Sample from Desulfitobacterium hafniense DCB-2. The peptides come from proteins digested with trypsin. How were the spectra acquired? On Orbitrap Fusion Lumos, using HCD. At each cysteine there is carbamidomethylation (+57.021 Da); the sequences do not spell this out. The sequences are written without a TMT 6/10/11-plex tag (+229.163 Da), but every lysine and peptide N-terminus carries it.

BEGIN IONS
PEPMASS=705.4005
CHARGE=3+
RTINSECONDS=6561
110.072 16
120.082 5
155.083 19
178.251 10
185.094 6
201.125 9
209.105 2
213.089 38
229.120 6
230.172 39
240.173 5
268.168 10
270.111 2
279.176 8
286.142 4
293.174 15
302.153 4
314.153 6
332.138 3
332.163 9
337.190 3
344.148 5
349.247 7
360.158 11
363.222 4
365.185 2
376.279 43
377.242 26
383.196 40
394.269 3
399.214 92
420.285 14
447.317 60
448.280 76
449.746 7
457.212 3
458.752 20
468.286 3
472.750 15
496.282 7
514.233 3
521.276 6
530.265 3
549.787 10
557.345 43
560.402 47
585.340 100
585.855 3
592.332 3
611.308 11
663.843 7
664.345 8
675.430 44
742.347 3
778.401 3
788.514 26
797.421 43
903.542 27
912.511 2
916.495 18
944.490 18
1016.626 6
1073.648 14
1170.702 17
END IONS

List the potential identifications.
{"FAHPDFPGLDLDLAK": "very strong, 99%"}

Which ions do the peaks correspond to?
110.072	immonium H
120.082	immonium F
155.083	int PG
185.094	int PD-CO
201.125	int LD-CO
209.105	int AH
213.089	int PD
229.120	int LD
230.172	intact tag
268.168	int PGL
286.142	int GLD
293.174	b_3^2+
302.153	int FPG
344.148	int DLD
349.247	a_1
360.158	int PDF
376.279	y_1
377.242	b_1
383.196	int PGLD
399.214	b_5^2+
420.285	a_2
447.317	y_2
448.280	b_2
457.212	int PDFP
472.750	b_6^2+
496.282	int PGLDL
514.233	int PDFPG
521.276	b_7^2+
549.787	b_8^2+
557.345	a_3
560.402	y_3
585.340	b_3
585.855	y_9^2+
611.308	int PGLDLD
663.843	b_10^2+
664.345	b_10^2+ iso1
675.430	y_4
788.514	y_5
797.421	b_5
903.542	y_6
916.495	a_6
944.490	b_6
1016.626	y_7
1073.648	y_8
1170.702	y_9

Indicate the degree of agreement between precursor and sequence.
m/z calculated: 705.3944. Resulting error: +8.6 ppm.

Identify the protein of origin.
DNA binding domain protein, excisionase family (Dhaf_2009, B8FRD1), residues 235 to 249.

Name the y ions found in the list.
y1, y2, y3, y4, y5, y6, y7, y8 and y9.